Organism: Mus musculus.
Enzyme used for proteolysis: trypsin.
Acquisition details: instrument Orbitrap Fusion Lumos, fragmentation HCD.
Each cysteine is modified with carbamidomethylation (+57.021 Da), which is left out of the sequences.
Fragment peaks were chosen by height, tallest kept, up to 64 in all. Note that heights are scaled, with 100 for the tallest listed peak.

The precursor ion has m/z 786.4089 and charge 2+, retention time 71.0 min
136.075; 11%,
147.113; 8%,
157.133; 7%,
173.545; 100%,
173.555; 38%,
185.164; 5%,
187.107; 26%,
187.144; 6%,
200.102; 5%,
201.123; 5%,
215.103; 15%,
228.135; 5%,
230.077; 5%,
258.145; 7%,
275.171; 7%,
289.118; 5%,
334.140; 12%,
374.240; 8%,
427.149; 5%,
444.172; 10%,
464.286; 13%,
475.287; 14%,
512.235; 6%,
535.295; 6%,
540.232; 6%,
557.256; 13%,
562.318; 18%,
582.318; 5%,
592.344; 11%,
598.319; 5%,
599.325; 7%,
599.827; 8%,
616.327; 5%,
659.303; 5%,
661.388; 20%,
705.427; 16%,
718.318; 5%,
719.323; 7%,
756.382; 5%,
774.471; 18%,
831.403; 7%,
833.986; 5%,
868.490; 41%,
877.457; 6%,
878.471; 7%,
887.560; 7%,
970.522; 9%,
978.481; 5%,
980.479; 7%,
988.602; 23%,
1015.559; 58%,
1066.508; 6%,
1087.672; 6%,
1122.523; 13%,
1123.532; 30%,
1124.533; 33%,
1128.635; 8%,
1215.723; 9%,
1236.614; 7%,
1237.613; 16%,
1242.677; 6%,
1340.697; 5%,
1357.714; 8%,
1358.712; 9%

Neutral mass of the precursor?
1570.803 Da, i.e. (m/z − 1.00728) × 2.

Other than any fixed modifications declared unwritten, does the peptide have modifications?
Nope.

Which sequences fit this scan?
* DVDNLFYLQGFLK (0.99)

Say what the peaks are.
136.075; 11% [immonium Y],
147.113; 8% [y1],
157.133; 7% [none],
173.545; 100% [none],
173.555; 38% [none],
185.164; 5% [none],
187.107; 26% [a2],
187.144; 6% [none],
200.102; 5% [none],
201.123; 5% [none],
215.103; 15% [b2],
228.135; 5% [none],
230.077; 5% [none],
258.145; 7% [none],
275.171; 7% [none],
289.118; 5% [none],
334.140; 12% [none],
374.240; 8% [none],
427.149; 5% [b4-NH3],
444.172; 10% [b4],
464.286; 13% [y4],
475.287; 14% [none],
512.235; 6% [none],
535.295; 6% [none],
540.232; 6% [b5-NH3],
557.256; 13% [b5],
562.318; 18% [none],
582.318; 5% [none],
592.344; 11% [y5],
598.319; 5% [none],
599.325; 7% [none],
599.827; 8% [none],
616.327; 5% [none],
659.303; 5% [none],
661.388; 20% [none],
705.427; 16% [y6],
718.318; 5% [none],
719.323; 7% [none],
756.382; 5% [none],
774.471; 18% [none],
831.403; 7% [none],
833.986; 5% [none],
868.490; 41% [y7],
877.457; 6% [none],
878.471; 7% [none],
887.560; 7% [none],
970.522; 9% [none],
978.481; 5% [none],
980.479; 7% [b8],
988.602; 23% [none],
1015.559; 58% [y8],
1066.508; 6% [none],
1087.672; 6% [none],
1122.523; 13% [none],
1123.532; 30% [none],
1124.533; 33% [none],
1128.635; 8% [y9],
1215.723; 9% [none],
1236.614; 7% [none],
1237.613; 16% [none],
1242.677; 6% [y10],
1340.697; 5% [y11-NH3],
1357.714; 8% [y11],
1358.712; 9% [y11 isotope]

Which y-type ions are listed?
y1, y4, y5, y6, y7, y8, y9, y10 and y11.

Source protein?
DENN domain-containing protein 4B (Dennd4b, Q3U1Y4), residues 598 to 610.

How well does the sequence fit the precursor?
The m/z calculates to 786.4088, so the error is +0.1 ppm.